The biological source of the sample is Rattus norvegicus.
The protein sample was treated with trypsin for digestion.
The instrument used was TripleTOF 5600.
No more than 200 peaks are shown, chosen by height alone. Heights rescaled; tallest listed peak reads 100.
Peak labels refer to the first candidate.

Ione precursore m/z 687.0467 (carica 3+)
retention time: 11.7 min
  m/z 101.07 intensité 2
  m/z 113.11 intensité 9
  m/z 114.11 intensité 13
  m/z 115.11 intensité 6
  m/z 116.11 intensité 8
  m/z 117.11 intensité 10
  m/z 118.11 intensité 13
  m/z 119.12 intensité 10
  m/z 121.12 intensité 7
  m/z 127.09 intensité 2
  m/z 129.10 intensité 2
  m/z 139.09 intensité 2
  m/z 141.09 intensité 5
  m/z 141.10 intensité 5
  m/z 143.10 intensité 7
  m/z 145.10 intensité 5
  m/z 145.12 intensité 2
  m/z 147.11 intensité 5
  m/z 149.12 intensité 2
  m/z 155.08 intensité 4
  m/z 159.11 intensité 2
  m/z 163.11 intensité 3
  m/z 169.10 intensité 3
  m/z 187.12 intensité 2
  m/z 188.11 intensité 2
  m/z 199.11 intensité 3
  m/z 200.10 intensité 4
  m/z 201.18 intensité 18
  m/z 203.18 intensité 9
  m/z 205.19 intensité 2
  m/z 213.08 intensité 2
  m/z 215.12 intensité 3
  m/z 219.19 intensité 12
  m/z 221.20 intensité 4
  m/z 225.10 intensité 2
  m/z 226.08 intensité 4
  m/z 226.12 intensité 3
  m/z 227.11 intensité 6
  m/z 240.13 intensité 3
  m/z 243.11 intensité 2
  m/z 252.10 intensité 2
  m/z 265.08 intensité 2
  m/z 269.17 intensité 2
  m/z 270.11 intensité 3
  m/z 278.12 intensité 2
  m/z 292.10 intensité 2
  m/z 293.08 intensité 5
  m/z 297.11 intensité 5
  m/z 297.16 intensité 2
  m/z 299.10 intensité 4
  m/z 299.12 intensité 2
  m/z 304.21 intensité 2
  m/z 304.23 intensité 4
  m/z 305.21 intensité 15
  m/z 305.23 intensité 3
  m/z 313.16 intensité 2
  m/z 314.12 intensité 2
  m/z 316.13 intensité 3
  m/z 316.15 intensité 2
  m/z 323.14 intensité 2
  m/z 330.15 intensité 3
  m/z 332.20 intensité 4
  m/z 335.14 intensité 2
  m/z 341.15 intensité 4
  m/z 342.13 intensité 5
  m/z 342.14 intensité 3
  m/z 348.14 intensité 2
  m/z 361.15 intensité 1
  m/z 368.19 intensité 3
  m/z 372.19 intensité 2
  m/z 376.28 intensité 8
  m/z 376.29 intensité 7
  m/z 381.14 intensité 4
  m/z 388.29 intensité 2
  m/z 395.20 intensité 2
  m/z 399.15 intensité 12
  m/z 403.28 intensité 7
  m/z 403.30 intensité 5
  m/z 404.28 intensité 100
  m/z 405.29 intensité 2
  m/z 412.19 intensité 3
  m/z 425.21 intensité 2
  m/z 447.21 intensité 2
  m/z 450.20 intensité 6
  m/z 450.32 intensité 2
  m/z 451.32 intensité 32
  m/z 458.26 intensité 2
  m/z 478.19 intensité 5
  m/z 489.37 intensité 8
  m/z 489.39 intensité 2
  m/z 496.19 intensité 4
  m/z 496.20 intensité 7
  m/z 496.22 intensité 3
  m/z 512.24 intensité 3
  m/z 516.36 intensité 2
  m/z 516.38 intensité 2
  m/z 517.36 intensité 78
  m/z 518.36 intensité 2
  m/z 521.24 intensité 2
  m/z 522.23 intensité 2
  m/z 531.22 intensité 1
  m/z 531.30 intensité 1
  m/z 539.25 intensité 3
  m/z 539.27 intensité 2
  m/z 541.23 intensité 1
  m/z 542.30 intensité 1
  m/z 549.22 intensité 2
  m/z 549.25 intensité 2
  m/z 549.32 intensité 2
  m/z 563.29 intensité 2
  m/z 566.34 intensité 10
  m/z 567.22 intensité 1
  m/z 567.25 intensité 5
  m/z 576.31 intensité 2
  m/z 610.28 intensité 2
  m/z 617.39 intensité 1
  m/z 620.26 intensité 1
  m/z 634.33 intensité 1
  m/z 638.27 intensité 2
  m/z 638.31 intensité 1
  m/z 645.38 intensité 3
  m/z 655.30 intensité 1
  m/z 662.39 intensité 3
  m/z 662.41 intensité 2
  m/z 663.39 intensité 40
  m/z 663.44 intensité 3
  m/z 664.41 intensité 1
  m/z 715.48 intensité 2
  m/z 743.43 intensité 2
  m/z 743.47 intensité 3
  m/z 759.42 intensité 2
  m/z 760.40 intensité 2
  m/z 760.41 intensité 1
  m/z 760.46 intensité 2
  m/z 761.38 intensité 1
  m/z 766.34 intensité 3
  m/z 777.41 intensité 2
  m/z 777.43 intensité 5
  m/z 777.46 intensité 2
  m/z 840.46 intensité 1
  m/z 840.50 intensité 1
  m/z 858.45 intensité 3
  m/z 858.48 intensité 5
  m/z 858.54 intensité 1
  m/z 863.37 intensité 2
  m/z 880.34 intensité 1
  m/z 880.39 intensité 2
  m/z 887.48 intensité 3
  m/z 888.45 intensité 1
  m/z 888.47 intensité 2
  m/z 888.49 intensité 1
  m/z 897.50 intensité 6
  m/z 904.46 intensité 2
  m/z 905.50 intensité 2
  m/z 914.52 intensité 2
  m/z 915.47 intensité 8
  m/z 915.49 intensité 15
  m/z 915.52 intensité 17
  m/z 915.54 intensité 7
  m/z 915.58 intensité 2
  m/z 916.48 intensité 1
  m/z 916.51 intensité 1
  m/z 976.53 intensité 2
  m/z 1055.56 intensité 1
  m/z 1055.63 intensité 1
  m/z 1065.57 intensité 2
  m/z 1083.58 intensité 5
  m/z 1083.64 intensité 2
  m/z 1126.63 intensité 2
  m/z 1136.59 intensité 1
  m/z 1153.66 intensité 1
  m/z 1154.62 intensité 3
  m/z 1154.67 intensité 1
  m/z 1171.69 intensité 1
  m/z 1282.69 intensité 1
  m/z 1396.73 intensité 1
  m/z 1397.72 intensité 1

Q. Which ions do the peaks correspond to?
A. imm Q 101.07 | reporter 113.11 | reporter 114.11 | reporter 115.11 | reporter 116.11 | reporter 117.11 | reporter 118.11 | reporter 119.12 | internal GP 155.08 | internal PA 169.10 | internal AQ 200.10 | internal PD 213.08 | internal PAA 240.13 | internal QN 243.11 | internal DGP 270.11 | whole tag 305.21 | y3^2 332.20 | internal DGPA 341.15 | internal PED 342.13 | internal PAAQ 368.19 | a1 376.28 | internal PEDG 399.15 | b1 404.28 | y1 451.32 | a2 489.37 | internal PEDGP 496.20 | b2 517.36 | b2 iso1 518.36 | y2-NH3 549.32 | y2 566.34 | y3-H2O 645.38 | y3 663.39 | b4 743.47 | y4-H2O 759.42 | y4-NH3 760.41 | y4 777.43 | b5-H2O 840.46 | b5 858.48 | y5-H2O 887.48 | y5-NH3 888.47 | y5-H2O iso1 888.49 | b6-H2O 897.50 | y5 905.50 | b6 915.52 | y6 976.53 | b8-H2O 1065.57 | b8 1083.58 | a9 1126.63 | b9 1154.62 | b10 1282.69 | b11 1396.73

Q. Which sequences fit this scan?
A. [+304.2054]-VIPEDGPAAQNPDK[+304.2054] - confident

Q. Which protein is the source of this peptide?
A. 2-oxoglutarate dehydrogenase complex component E1 (Ogdh, Q5XI78), residues 884 to 897; it is shared, with other genes numbering 1.